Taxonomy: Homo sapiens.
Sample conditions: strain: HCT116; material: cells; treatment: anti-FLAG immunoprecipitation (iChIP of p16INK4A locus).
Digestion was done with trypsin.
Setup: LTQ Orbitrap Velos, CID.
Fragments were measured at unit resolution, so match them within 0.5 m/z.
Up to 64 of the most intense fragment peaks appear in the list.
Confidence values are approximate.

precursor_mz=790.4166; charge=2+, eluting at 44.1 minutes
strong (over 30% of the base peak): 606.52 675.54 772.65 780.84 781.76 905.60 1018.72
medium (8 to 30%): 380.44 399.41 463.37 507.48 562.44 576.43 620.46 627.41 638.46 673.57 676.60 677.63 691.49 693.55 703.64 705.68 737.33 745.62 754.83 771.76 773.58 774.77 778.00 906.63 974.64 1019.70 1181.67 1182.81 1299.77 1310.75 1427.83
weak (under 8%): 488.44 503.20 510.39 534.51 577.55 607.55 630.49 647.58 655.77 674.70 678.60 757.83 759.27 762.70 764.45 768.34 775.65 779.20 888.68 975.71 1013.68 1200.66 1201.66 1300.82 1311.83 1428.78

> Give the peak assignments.
380.44 (y3) | 399.41 (b4) | 534.51 (a5) | 562.44 (b5) | 606.52 (y5) | 607.55 (y5 13C) | 647.58 (a6) | 675.54 (b6) | 676.60 (b6 13C) | 693.55 (y6) | 705.68 (y12^2+) | 781.76 (precursor-18^2+) | 888.68 (y8-17) | 905.60 (y8) | 906.63 (y8 13C) | 974.64 (b9) | 975.71 (b9 13C) | 1018.72 (y9) | 1019.70 (y9 13C) | 1181.67 (y10) | 1182.81 (y10 13C) | 1200.66 (b11) | 1201.66 (b11 13C) | 1299.77 (b12) | 1300.82 (b12 13C) | 1310.75 (y11) | 1311.83 (y11 13C) | 1427.83 (b13) | 1428.78 (b13 13C)

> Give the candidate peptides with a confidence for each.
VAVEYLDPSPEVQK[Label:13C(6)]
Certainty: 99%
Runners-up: -